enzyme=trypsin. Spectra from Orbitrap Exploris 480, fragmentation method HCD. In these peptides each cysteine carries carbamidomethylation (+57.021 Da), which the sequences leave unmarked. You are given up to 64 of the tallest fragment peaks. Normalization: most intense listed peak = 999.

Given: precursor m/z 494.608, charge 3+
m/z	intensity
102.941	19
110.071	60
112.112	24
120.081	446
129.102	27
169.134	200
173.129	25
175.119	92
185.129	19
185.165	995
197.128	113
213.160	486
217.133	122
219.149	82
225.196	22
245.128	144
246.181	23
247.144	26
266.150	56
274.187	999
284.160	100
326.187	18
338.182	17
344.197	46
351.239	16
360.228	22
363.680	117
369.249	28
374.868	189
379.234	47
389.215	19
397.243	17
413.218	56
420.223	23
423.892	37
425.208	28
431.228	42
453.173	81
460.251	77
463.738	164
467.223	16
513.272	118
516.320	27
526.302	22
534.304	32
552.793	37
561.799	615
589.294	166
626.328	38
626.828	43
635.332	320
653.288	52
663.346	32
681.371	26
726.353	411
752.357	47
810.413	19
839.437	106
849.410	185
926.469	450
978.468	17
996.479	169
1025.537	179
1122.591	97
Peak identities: y1 (175.12), y2 (274.19), y3 (389.22), y4 (460.25), y5 (589.29), y6 (726.35), y6 2+ (363.68), y7 (839.44), y7 2+ (420.22), y8 (926.47), y8 2+ (463.74), y9 (1025.54), y9 2+ (513.27), y10 (1122.59), y10 2+ (561.80), y10 3+ (374.87), y11 2+ (635.33), y11 3+ (423.89), b2 (213.16), b3 (360.23), y10-H2O 2+ (552.79), y11-H2O 2+ (626.33), a2 (185.17), internal-PV-CO (169.13), internal-PV (197.13), internal-FP-CO (217.13), internal-VF-CO (219.15), internal-FP (245.13), internal-VF (247.14), internal-PVS-H2O (266.15), internal-PVS (284.16), internal-SIH (338.18), internal-VFP (344.20), internal-PVSI (397.24), internal-FPVS (431.23), internal-HEAD (453.17), internal-SIHE (467.22), internal-PVSIH (534.30), internal-PVSIHE (663.35), imm(H) (110.07), imm(F) (120.08), y11-H2O 2+ M+1 (626.83)
Peptide call: IVFPVSIHEADVR (high)
Theoretical neutral mass: 1480.8038 Da; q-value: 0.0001; Protein: Chemical-damaging agent resistance protein C (C0Q91_23840, D6AZ24); Taxon: Streptomyces albidoflavus; Observed mass: 1480.802 Da; Residues whose order the peaks leave open: I1-V2